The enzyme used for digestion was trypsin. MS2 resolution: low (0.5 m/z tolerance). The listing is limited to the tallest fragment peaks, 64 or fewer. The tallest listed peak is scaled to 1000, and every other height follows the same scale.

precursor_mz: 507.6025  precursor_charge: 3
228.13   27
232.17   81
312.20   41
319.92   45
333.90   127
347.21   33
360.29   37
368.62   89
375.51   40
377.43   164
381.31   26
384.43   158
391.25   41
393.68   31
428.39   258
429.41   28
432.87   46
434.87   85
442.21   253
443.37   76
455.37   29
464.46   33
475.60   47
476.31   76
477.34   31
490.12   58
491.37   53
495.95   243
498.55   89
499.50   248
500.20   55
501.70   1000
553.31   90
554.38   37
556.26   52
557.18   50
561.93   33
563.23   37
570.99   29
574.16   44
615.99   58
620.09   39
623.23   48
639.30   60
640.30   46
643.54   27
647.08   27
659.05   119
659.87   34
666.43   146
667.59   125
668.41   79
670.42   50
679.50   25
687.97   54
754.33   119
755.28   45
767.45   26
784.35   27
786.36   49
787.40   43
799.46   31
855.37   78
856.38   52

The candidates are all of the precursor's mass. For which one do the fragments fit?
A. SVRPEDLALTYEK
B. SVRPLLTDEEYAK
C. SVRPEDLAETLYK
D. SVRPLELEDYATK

B fits best. Count the b and y ions that match: 6 for A, 16 for B, 5 for C and 3 for D.

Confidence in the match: very high
Peak annotations:
333.90: b6++
368.62: y6-H2O++
381.31: y3
384.43: b7++
428.39: y7++
442.21: b8++
501.70: prec-H2O+++
553.31: b5
554.38: b5 M+1
639.30: y5
659.05: y11-H2O++
666.43: b6
754.33: y6
755.28: y6 M+1
767.45: b7
855.37: y7
856.38: y7 M+1